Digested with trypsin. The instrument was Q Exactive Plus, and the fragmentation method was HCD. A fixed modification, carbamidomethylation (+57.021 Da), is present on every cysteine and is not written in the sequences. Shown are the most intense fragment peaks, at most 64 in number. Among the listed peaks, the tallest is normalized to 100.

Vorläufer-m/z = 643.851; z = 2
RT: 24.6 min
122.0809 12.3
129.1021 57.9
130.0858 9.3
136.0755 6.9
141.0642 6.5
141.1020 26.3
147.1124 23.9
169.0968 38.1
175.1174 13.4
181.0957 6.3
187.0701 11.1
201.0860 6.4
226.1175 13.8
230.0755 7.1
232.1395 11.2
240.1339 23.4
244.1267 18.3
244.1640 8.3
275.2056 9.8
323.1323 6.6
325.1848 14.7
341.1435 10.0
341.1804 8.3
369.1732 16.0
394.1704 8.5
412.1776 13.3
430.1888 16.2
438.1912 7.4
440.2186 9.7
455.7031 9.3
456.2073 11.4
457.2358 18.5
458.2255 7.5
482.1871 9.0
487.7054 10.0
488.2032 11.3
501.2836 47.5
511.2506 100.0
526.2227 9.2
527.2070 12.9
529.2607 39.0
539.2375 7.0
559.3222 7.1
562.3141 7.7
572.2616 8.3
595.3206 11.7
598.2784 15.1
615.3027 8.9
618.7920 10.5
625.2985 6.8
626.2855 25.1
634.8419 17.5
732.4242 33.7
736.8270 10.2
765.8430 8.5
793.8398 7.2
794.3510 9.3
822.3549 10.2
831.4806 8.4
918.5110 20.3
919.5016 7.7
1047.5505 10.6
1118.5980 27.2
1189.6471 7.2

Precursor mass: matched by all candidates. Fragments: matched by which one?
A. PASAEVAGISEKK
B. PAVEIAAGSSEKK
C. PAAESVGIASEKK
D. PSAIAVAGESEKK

Pick C, PAAESVGIASEKK. Matched b and y ions per candidate: 9 for A, 6 for B, 14 for C and 4 for D.

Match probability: 99%
Fragment annotation:
129.10 y1-18
130.09 y1-17
141.10 a2
147.11 y1
169.10 b2
226.12 internal SVG-18
240.13 b3
244.13 internal SVG
275.21 y2
341.18 a4
369.17 b4
438.19 b5-18
456.21 b5
562.31 y5
595.32 y12^2
634.84 prec-18^2
732.42 y7
831.48 y8
918.51 y9
1047.55 y10
1118.60 y11
1189.65 y12